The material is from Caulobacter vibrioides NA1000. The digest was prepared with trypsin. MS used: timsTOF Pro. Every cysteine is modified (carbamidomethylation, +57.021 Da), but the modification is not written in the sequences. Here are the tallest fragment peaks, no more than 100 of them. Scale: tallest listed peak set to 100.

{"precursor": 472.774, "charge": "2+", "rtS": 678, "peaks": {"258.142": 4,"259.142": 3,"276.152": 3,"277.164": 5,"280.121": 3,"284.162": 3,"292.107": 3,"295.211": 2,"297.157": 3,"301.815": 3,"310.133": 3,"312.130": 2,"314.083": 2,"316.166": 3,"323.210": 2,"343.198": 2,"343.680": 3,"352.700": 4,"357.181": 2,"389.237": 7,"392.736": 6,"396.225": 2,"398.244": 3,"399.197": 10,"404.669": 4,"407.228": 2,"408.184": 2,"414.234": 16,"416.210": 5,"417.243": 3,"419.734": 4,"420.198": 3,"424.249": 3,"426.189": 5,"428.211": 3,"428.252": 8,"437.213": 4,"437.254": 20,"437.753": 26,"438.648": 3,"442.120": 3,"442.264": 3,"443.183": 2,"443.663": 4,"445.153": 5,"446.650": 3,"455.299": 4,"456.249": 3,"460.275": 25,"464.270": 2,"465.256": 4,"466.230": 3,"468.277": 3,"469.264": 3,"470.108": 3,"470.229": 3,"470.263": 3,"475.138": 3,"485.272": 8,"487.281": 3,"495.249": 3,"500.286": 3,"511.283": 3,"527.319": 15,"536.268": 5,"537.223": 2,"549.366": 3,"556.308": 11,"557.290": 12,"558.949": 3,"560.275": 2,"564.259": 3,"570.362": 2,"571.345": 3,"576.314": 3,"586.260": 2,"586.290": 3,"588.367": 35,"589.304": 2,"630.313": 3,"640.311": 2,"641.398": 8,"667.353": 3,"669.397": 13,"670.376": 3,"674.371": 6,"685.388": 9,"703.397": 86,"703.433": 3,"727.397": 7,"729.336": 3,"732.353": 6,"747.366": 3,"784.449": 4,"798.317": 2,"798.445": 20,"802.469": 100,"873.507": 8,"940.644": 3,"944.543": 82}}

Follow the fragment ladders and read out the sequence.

Precursor m/z = 472.774, charge = 2+, neutral mass = 943.533 Da.

y series | from C-terminus | start H2O + H+ (19.018):
y2 276.152: +257.134 = maybe A + W, or E + K, or R + T; order not shown
y3 389.237: +113.085 = L/I
y4 460.275: +71.038 = A
y5 588.367: +128.092 = K
y6 703.397: +115.030 = D
y7 802.469: +99.072 = V
y8 873.507: +71.038 = A
From the end of the y ladder to the whole peptide (MH+): 71.03 = A

b series (read from the N-terminus; start 1.007, a proton):
b ion 357.181: +356.174 = residues not identified by this step
b ion 485.272: +128.091 = K
b ion 556.308: +71.036 = A
b ion 669.397: +113.089 = L/I
b ion 798.445: +129.048 = E
MH+ - H2O - last b ion: 128.09 = K

The peptide in the match is AAVDKAIEK, at 943.534 Da by calculation. The ladders do not distinguish L from I.

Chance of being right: 0.99
Fragment assignments: 258.142 y2-H2O, 276.152 y2, 343.198 y6-H2O^2, 357.181 b4, 389.237 y3, 392.736 y7-H2O^2, 414.234 internal-AVDK, 428.252 y8-H2O^2, 437.254 y8^2, 442.264 y4-H2O, 460.275 y4, 464.270 precursor-NH3^2, 485.272 b5, 556.308 b6, 570.362 y5-H2O, 571.345 y5-NH3, 588.367 y5, 641.398 a7, 669.397 b7, 685.388 y6-H2O, 703.397 y6, 784.449 y7-H2O, 798.445 b8, 802.469 y7, 873.507 y8, 944.543 precursor